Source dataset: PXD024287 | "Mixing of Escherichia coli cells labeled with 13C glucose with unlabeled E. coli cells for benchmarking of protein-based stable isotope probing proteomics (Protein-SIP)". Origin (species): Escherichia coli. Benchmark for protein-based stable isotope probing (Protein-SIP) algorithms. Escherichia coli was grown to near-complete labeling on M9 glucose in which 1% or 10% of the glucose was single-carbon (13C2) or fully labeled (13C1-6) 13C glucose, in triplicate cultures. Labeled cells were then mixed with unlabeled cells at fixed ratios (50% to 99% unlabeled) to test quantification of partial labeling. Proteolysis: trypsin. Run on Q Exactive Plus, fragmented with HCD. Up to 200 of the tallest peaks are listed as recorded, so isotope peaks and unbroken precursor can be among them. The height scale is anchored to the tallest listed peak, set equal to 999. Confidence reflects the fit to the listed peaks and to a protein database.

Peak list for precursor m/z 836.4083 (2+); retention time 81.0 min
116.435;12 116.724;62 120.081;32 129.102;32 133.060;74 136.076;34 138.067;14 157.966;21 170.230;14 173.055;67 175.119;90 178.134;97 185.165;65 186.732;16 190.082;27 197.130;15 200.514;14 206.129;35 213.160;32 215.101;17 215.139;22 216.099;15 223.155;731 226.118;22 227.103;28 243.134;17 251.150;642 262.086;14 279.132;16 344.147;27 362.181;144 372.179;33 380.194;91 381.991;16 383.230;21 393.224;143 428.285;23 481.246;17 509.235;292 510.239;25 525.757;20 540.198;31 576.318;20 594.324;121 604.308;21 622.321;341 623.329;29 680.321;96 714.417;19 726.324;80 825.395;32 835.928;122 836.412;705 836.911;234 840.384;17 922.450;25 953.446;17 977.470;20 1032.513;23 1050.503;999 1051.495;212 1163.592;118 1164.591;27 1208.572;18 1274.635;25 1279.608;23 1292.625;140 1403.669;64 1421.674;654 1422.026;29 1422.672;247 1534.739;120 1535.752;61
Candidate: HIEELPQVMSDAFR
Certainty: 99%
Also possible: none in contention
PTMs: none; Molecular formula: C73H114N20O23S; Theoretical neutral mass: 1670.8086 Da; Error: -3.9 ppm; Share of listed intensity explained: 81%; Bond coverage: 10 of 13; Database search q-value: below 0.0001
Explained peaks: {"175.119": "y1", "393.224": "y3", "726.324": "y6", "825.395": "y7", "953.446": "y8", "1050.503": "y9", "525.757": "y9^2", "1163.592": "y10", "1292.625": "y11", "1421.674": "y12", "1534.739": "y13", "251.150": "b2", "380.194": "b3", "509.235": "b4", "622.321": "b5", "1279.608": "b11", "1274.635": "y11-18", "1403.669": "y12-18", "362.181": "b3-18", "604.308": "b5-18", "223.155": "a2", "594.324": "a5", "836.412": "p^2", "215.139": "internal IE-28", "226.118": "internal PQ", "243.134": "internal IE", "372.179": "internal IEE", "120.081": "immonium F", "510.239": "b4+i", "623.329": "b5+i", "836.911": "p^2+i", "1164.591": "y10+i", "1422.672": "y12+i", "1535.752": "y13+i"}